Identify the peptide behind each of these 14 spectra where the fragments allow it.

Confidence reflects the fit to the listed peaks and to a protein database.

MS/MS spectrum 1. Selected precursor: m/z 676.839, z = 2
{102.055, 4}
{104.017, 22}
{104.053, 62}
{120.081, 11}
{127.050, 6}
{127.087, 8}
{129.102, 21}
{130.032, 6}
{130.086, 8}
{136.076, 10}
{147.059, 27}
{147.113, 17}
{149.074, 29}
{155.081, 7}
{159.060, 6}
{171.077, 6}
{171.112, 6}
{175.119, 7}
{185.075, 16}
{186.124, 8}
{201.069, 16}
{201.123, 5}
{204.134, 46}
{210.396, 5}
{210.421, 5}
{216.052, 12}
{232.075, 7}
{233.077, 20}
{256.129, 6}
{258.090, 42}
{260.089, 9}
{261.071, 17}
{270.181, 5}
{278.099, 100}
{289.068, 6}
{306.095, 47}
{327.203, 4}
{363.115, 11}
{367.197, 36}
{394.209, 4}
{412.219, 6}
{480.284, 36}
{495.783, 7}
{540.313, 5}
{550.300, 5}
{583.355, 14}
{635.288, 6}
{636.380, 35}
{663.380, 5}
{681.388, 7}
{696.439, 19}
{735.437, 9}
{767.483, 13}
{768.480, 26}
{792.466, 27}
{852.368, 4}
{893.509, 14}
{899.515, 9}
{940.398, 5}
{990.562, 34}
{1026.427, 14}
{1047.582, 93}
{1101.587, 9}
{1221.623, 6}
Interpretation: MC[+71.0371]GPTGVGVLYGK [0.90]
Species: Bacillus subtilis
Precursor neutral mass: 1351.663 Da
Annotation: 104.053: Imm-M, 127.087: int. GP-CO, 129.102: y1-H2O, 130.086: y1-NH3, 136.076: Imm-Y, 147.113: y1, 155.081: int. GP, 186.124: y2-H2O, 204.134: y2, 232.075: int. C[+71.0371]G, 256.129: int. GPT, 270.181: int. GVL, 278.099: a2, 306.095: b2, 363.115: b3, 367.197: y3, 412.219: int. PTGVG, 480.284: y4, 495.783: y10++, 636.380: y6, 735.437: y7, 792.466: y8, 893.509: y9, 990.562: y10, 1047.582: y11, 1221.623: y12

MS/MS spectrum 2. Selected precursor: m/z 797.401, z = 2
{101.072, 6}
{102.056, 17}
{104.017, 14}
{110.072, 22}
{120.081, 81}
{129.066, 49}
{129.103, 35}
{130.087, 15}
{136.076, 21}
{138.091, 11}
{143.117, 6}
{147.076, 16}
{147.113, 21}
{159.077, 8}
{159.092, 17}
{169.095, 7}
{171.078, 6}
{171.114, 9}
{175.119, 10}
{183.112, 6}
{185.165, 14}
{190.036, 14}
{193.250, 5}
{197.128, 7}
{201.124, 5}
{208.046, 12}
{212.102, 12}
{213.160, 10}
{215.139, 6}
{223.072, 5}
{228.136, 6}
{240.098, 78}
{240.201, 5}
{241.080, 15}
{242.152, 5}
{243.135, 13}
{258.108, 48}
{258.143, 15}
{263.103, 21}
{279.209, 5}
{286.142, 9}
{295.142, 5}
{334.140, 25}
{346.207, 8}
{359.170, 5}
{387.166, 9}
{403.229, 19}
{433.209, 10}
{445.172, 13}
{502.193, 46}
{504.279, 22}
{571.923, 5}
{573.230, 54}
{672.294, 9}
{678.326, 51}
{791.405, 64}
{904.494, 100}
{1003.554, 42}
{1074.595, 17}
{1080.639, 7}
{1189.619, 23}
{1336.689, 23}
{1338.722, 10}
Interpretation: EQFDAVILC[+71.0371]TGAQK [0.90]
Species: Bacillus subtilis
Precursor neutral mass: 1592.787 Da
Annotation: 101.072: Imm-Q, 102.056: a1, 120.081: Imm-F, 129.066: int. GA, 129.103: y1-H2O, 130.087: y1-NH3, 143.117: int. AV-CO, 147.113: y1, 159.077: int. TG, 171.114: int. AV, 185.165: int. VI-CO, 213.160: int. VI, 240.098: b2-H2O, 241.080: b2-NH3, 258.108: b2, 258.143: y2-NH3, 263.103: int. FD, 334.140: int. FDA, 346.207: y3, 387.166: b3-H2O, 403.229: y4, 433.209: int. FDAV, 502.193: b4-H2O, 504.279: y5, 573.230: b5-H2O, 672.294: b6-H2O, 678.326: y6, 791.405: y7, 904.494: y8, 1003.554: y9, 1074.595: y10, 1189.619: y11, 1336.689: y12

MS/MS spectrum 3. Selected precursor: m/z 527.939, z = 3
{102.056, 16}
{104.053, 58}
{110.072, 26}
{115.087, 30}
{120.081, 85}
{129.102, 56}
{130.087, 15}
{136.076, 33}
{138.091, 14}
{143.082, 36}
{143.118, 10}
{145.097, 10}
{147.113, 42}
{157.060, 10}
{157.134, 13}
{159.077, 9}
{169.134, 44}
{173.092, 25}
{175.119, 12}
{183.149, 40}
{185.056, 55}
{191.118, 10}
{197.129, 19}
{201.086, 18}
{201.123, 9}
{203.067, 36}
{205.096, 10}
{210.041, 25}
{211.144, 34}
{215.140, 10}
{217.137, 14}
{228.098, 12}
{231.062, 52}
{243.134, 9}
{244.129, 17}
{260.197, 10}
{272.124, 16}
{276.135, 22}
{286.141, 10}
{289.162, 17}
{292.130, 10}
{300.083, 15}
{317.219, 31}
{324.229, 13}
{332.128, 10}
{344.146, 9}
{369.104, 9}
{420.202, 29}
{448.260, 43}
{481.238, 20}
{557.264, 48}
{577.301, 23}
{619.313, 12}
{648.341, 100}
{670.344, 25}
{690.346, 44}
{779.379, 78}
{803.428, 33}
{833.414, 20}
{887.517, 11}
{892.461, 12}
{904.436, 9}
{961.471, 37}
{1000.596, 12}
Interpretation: FKEDVALMAEMGLK [0.99]
Formula: C70H116N16O21S2
Bonds covered: 9 of 13
Species: Bacillus subtilis
Precursor neutral mass: 1580.795 Da
Order taken from the database: F1-V5
Annotation: 102.056: Imm-E, 104.053: Imm-M, 120.081: Imm-F, 129.102: y1-H2O, 130.087: y1-NH3, 147.113: y1, 260.197: y2, 286.141: int. DVA, 317.219: y3, 332.128: int. MAE, 344.146: int. EDV, 448.260: y4, 577.301: y5, 619.313: b5, 648.341: y6, 690.346: b6, 779.379: y7, 803.428: b7, 892.461: y8

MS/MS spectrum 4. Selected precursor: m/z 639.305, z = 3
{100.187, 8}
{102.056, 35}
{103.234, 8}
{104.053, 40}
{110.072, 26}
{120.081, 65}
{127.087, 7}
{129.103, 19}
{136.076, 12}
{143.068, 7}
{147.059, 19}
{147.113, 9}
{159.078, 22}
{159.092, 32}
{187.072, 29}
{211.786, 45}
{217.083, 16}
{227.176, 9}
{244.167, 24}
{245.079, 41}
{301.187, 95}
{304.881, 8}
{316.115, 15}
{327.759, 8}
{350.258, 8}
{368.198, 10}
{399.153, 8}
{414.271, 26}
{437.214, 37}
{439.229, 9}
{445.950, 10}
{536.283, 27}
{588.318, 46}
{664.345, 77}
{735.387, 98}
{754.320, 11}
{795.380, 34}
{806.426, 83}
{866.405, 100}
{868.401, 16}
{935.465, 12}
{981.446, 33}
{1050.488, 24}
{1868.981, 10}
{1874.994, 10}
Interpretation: DALHVQMADEAFC[+71.0371]IGPK [0.90]
Species: Bacillus subtilis
Precursor neutral mass: 1914.893 Da
Annotation: 102.056: Imm-E, 104.053: Imm-M, 110.072: Imm-H, 120.081: Imm-F, 129.103: y1-H2O, 147.113: y1, 159.078: a2, 187.072: b2, 217.083: int. DE-CO, 244.167: y2, 245.079: int. DE, 301.187: y3, 316.115: int. ADE, 368.198: y6++, 414.271: y4, 437.214: b4, 536.283: b5, 588.318: y5, 664.345: b6, 735.387: y6, 795.380: b7, 806.426: y7, 935.465: y8, 981.446: b9, 1050.488: y9

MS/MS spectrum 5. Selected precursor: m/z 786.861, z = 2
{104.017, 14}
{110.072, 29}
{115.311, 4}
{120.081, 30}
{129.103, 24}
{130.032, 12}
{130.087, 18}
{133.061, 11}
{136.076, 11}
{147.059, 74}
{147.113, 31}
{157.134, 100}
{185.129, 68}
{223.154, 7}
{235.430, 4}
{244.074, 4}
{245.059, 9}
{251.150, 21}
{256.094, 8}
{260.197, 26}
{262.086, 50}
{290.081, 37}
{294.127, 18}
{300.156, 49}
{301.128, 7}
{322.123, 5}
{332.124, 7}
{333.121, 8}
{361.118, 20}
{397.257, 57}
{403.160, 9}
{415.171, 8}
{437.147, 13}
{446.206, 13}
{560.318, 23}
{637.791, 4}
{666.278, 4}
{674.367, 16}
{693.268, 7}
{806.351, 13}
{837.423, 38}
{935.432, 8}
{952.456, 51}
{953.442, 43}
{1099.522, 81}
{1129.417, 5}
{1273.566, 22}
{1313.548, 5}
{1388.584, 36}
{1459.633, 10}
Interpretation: IADC[+71.0371]FDYNYHLK [0.90]
Species: Bacillus subtilis
Precursor neutral mass: 1571.707 Da
Annotation: 110.072: Imm-H, 120.081: Imm-F, 129.103: y1-H2O, 130.087: y1-NH3, 136.076: Imm-Y, 147.113: y1, 157.134: a2, 185.129: b2, 223.154: int. HL-CO, 251.150: int. HL, 260.197: y2, 262.086: int. DC[+71.0371]-CO, 290.081: int. DC[+71.0371], 294.127: int. C[+71.0371]F-CO, 300.156: b3, 301.128: int. YH, 322.123: int. C[+71.0371]F, 361.118: int. ADC[+71.0371], 397.257: y3, 415.171: int. NYH, 437.147: int. DC[+71.0371]F, 560.318: y4, 674.367: y5, 837.423: y6, 935.432: y7-NH3, 952.456: y7, 1099.522: y8, 1273.566: y9, 1388.584: y10, 1459.633: y11

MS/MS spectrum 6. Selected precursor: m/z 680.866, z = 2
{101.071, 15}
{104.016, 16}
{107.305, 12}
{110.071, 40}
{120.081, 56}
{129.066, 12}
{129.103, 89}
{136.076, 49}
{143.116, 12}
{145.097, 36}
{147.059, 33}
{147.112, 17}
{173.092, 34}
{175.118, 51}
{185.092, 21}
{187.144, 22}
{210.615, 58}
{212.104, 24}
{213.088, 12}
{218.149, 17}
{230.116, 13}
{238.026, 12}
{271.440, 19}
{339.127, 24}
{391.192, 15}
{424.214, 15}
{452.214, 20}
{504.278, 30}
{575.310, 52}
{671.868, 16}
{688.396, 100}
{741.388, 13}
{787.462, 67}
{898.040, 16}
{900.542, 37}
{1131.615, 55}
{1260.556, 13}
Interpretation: QTGC[+71.0371]LVIAISER [0.90]
Species: Bacillus subtilis
Precursor neutral mass: 1359.717 Da
Annotation: 101.071: a1, 175.118: y1, 212.104: b2-H2O, 213.088: b2-NH3, 230.116: b2, 391.192: y3, 504.278: y4, 575.310: y5, 671.868: precursor-H2O++, 688.396: y6, 787.462: y7, 900.542: y8, 1131.615: y10

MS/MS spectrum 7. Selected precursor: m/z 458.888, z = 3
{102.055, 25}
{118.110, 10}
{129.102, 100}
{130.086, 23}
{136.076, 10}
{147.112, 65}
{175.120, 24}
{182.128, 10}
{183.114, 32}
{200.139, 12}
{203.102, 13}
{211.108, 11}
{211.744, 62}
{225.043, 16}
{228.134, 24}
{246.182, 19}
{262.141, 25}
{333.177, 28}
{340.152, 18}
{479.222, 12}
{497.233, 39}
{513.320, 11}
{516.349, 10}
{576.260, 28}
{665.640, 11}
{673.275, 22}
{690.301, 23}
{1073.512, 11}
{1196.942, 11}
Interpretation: QVEASVANNEADK [0.99]
Formula: C55H91N17O24
Bonds covered: 6 of 12
Species: Bacillus subtilis
Precursor neutral mass: 1373.642 Da
Order taken from the database: Q1-V2, E3-A7, N9-E10
Annotation: 102.055: Imm-E, 129.102: y1-H2O, 130.086: y1-NH3, 147.112: y1, 200.139: a2, 211.108: b2-NH3, 228.134: b2, 262.141: y2, 333.177: y3, 340.152: b3-NH3, 497.233: b5-H2O, 576.260: y5, 673.275: y6-NH3, 690.301: y6

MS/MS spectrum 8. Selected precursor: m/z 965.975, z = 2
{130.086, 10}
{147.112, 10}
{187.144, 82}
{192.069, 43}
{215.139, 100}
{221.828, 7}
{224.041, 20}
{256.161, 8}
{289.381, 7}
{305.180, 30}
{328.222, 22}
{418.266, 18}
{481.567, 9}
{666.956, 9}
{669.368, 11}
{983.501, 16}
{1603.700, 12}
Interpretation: TLLSSGSC[+71.0371]QDTVSYLSAK [0.90]
Species: Bacillus subtilis
Precursor neutral mass: 1929.935 Da
Annotation: 130.086: y1-NH3, 147.112: y1, 187.144: a2, 215.139: b2, 305.180: y3, 328.222: b3, 418.266: y4, 983.501: y9

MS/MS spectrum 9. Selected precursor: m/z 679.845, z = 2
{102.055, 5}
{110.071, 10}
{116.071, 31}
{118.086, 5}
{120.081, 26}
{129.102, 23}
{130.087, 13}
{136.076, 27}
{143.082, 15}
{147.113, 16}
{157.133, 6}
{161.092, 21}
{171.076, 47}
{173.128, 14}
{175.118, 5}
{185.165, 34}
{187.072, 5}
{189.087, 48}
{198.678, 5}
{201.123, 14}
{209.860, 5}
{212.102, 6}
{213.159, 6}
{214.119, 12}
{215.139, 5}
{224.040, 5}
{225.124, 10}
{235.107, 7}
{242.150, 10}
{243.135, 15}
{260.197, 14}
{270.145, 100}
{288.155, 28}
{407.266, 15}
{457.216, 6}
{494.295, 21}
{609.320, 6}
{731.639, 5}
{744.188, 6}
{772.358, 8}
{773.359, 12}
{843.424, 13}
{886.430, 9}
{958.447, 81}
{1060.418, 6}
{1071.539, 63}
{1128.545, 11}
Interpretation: STVIDAYDSFLK [0.99]
Formula: C62H95N13O21
Bonds covered: 9 of 11
Species: Bacillus subtilis
Precursor neutral mass: 1357.675 Da
Order taken from the database: S1-T2, A6-Y7
Annotation: 120.081: Imm-F, 129.102: y1-H2O, 130.087: y1-NH3, 136.076: Imm-Y, 147.113: y1, 161.092: a2, 171.076: b2-H2O, 173.128: int. TV-CO, 185.165: int. VI-CO, 187.072: int. DA, 189.087: b2, 201.123: int. TV, 213.159: int. VI, 235.107: int. AY, 260.197: y2, 270.145: b3-H2O, 288.155: b3, 407.266: y3, 494.295: y4, 609.320: y5, 843.424: y7, 958.447: y8, 1071.539: y9

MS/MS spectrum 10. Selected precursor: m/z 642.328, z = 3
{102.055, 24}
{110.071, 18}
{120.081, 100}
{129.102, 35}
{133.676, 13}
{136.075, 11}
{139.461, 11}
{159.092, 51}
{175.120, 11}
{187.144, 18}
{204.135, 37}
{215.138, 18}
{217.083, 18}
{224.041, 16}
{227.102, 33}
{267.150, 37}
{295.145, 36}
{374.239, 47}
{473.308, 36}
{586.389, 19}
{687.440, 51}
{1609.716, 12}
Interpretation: FFWSDPESELTIVGLGK [0.90]
Formula: C91H133N19O27
Bonds covered: 6 of 16
Species: Bacillus subtilis
Precursor neutral mass: 1923.962 Da
Order taken from the database: W3-L10, G14-L15, G16-K17
Annotation: 102.055: Imm-E, 120.081: Imm-F, 129.102: y1-H2O, 159.092: Imm-W, 187.144: int. LT-CO, 204.135: y2, 215.138: int. LT, 217.083: int. ES, 227.102: int. PE, 267.150: a2, 295.145: b2, 374.239: y4, 473.308: y5, 586.389: y6, 687.440: y7

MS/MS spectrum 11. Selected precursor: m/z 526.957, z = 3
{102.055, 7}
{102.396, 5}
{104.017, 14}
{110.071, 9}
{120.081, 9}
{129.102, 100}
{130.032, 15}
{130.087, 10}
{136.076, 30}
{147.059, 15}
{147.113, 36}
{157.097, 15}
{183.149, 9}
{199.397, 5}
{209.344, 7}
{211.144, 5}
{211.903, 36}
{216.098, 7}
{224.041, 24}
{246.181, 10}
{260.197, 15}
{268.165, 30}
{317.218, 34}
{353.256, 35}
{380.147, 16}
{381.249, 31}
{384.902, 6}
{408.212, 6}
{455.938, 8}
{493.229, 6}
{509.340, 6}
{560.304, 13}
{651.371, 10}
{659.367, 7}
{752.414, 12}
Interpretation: TNKPVC[+71.0371]LTYDLIK [0.90]
Species: Bacillus subtilis
Precursor neutral mass: 1577.849 Da
Annotation: 129.102: y1-H2O, 130.087: y1-NH3, 136.076: Imm-Y, 147.113: y1, 216.098: b2, 260.197: y2, 651.371: y5, 752.414: y6

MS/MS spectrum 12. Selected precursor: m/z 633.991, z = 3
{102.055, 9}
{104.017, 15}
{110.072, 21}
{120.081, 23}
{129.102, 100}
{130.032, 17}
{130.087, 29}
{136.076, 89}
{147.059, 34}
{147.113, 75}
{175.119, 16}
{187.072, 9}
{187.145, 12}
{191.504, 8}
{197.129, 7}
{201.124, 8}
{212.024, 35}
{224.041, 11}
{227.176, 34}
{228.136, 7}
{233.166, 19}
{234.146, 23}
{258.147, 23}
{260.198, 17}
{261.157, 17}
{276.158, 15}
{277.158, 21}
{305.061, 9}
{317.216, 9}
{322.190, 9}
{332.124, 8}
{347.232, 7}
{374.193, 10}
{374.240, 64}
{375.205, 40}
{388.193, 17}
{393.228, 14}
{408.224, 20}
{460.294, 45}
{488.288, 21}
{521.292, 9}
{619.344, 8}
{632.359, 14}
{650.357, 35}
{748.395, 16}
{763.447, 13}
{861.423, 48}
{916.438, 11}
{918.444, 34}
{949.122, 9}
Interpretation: VGAHTIALTC[+71.0371]NENSAISK [0.90]
Species: Bacillus subtilis
Precursor neutral mass: 1898.951 Da
Annotation: 102.055: Imm-E, 110.072: Imm-H, 129.102: a2, 130.087: y1-NH3, 147.113: y1, 201.124: y4-NH3++, 228.136: b3, 234.146: y2, 347.232: y3, 619.344: y6, 632.359: b7-H2O, 650.357: b7, 748.395: y7, 763.447: b8

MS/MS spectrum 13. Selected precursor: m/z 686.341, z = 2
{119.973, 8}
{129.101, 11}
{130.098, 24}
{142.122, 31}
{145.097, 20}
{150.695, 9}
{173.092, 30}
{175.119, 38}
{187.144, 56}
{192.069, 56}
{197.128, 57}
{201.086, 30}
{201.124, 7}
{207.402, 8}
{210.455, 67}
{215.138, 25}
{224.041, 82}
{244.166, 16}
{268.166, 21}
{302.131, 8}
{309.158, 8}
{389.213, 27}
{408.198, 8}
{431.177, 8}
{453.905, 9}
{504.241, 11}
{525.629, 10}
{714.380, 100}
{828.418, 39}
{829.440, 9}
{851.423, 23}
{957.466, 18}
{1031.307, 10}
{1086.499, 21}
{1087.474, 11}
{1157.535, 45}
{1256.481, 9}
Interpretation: ITAEENPIDVDR [0.99]
Formula: C57H94N16O23
Bonds covered: 8 of 11
Species: Bacillus subtilis
Precursor neutral mass: 1370.667 Da
Order taken from the database: I1-T2, P7-I8, V10-D11
Annotation: 145.097: int. TA-CO, 173.092: int. TA, 175.119: y1, 187.144: a2, 197.128: b2-H2O, 201.086: int. AE, 215.138: b2, 268.166: b3-H2O, 302.131: int. TAE, 389.213: y3, 431.177: int. TAEE, 504.241: y4, 714.380: y6, 828.418: y7, 851.423: b8-NH3, 957.466: y8, 1086.499: y9, 1157.535: y10

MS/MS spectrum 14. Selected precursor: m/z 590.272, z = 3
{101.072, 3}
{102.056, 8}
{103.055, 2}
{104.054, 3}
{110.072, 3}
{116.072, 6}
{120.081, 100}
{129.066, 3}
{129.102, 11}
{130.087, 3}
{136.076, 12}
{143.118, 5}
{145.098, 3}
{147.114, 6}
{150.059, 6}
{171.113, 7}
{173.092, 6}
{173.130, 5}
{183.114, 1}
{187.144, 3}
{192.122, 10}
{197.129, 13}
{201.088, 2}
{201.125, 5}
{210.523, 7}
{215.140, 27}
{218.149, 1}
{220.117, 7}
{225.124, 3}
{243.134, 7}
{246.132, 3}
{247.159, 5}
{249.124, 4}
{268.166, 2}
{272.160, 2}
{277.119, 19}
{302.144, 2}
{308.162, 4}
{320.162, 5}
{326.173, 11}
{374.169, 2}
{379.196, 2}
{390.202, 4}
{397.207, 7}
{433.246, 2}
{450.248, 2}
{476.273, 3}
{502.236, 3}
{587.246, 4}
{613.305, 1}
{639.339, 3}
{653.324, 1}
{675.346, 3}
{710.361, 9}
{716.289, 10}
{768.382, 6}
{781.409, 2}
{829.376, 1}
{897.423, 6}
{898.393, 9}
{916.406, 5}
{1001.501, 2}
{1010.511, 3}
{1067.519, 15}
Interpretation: TEAEAVEASWNDTFAK [0.60] / other [0.40]
Precursor neutral mass: 1767.794 Da
Annotation: 102.056: Imm-E, 120.081: Imm-F, 129.102: y1-H2O, 130.087: y1-NH3, 147.114: y1, 183.114: y3++, 201.125: y2-NH3, 218.149: y2, 225.124: y4-NH3++, 320.162: int. TFA

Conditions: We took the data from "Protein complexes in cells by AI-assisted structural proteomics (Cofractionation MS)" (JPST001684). The origin of the sample is Bacillus subtilis subsp. subtilis str. 168. Protease for the digest: trypsin. What were the spectra measured on? Q Exactive.